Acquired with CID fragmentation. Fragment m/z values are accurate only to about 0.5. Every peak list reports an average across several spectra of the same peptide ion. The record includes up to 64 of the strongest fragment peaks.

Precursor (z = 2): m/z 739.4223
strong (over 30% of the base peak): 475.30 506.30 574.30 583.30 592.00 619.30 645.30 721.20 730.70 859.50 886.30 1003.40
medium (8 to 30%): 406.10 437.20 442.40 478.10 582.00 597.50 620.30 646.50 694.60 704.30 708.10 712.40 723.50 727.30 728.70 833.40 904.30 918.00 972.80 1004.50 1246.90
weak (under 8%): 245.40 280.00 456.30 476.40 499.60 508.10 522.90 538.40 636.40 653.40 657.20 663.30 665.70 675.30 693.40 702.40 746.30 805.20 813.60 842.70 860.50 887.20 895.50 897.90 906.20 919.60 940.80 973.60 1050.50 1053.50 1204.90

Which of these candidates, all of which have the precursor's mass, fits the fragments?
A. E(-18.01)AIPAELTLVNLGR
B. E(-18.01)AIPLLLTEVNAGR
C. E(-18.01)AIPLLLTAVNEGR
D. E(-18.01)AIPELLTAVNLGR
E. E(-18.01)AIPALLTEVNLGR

Choice C, E(-18.01)AIPLLLTAVNEGR. How many b and y ions does each candidate match? 3 for A, 9 for B, 13 for C, 3 for D and 3 for E.

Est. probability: 99%
Ion assignments:
475.30 y4
476.40 y4 iso1
478.10 a5 or y9-H2O++
506.30 b5
574.30 y5
592.00 y11++
619.30 b6
620.30 b6 iso1
645.30 y6
730.70 precursor-H2O++
746.30 y7
833.40 b8
859.50 y8
860.50 y8 iso1
904.30 b9
972.80 y9
1003.40 b10
1004.50 b10 iso1
1246.90 b12